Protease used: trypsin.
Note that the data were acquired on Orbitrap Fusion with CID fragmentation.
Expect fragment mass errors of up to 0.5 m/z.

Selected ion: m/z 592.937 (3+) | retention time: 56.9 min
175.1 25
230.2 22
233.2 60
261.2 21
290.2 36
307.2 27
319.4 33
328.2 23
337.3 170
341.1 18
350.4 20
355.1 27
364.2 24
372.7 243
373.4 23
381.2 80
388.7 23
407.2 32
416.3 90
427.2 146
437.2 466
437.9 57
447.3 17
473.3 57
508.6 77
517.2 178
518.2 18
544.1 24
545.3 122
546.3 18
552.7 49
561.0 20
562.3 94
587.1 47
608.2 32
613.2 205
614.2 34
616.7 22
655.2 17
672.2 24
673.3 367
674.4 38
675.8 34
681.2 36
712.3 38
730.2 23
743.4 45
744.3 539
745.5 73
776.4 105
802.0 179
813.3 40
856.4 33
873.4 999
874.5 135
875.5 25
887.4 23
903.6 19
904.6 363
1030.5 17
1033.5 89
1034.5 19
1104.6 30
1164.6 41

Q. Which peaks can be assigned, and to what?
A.
m/z 175.1: y1
m/z 290.2: y2
m/z 307.2: y4^2
m/z 337.3: b4^2
m/z 372.7: b5^2
m/z 388.7: y5^2
m/z 416.3: b2
m/z 427.2: y3
m/z 437.2: y6^2
m/z 517.2: y7^2 or a3
m/z 545.3: b3
m/z 546.3: b3 M+1
m/z 552.7: y8^2
m/z 613.2: y4
m/z 614.2: y4 M+1
m/z 616.7: y9^2
m/z 672.2: y10-18^2
m/z 673.3: b4
m/z 674.4: b4 M+1
m/z 675.8: b9^2
m/z 681.2: y10^2
m/z 744.3: b10^2 or b5
m/z 776.4: y5
m/z 802.0: b11^2
m/z 856.4: y6-17
m/z 873.4: y6
m/z 874.5: y6 M+1
m/z 887.4: b6-17
m/z 904.6: b6
m/z 1033.5: y7
m/z 1034.5: y7 M+1
m/z 1104.6: y8
m/z 1164.6: b8

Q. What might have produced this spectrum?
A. (tmt)-ADEQAC(cam)PYWHDR
Est. probability: 99%

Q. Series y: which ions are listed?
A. y1, y2, y3, y4, y5, y6, y7, y8, y9 and y10.

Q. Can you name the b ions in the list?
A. b2, b3, b4, b5, b6, b8, b9 and b11.

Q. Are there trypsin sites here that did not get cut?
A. No, none.